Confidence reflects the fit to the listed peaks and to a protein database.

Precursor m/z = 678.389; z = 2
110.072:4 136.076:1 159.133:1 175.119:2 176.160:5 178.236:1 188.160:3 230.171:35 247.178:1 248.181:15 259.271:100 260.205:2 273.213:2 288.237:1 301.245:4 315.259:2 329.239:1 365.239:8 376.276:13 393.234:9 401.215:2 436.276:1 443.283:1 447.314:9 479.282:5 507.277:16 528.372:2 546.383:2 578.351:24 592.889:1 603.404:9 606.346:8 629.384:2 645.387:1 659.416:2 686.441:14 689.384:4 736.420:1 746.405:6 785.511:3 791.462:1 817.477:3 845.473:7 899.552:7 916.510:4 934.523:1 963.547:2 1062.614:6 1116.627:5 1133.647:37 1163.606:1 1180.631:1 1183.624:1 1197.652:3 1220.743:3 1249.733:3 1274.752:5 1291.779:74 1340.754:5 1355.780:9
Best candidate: [TMT6plex]-YNVM[Oxidation]GVAK[TMT6plex] (99%)
Modified residues: a TMT 6/10/11-plex tag on the N-terminus, oxidation on M4 and a TMT 6/10/11-plex tag on K8
Molecular formula: C55[13C]8H104N12[15N]2O16S
Calculated mass: 1354.7685 Da
Matched intensity: 39%
Backbone bonds with an ion: 7 of 7
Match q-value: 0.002
Species: Bacillus subtilis
Specificity: one end was not made by the enzyme
Stretches of unproven order: none
Labelled peaks: y1 376.276 | y2 447.314 | y3 546.383 | y4 603.404 | y7 963.547 | b1 393.234 | b2 507.277 | b3 606.346 | y3-18 528.372 | y5-64 686.441 | y6-64 785.511 | y7-64 899.552 | b4-64 689.384 | b5-64 746.405 | b6-64 845.473 | b7-64 916.510 | a1 365.239 | a2 479.282 | a3 578.351 | p 1355.780 | immonium Y 136.076 | intact tag 230.171

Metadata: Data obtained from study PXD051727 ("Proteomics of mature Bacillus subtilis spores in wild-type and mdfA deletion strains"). Species sampled: Bacillus subtilis PY79. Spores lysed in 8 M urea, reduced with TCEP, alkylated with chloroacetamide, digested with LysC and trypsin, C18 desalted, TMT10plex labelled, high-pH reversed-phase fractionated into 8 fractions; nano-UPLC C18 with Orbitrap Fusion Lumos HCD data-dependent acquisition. Sample details: strain: PY79; material: mature spores; extract: high pH reversed-phase peptide fraction; fraction: 5. Cleavage enzyme: trypsin.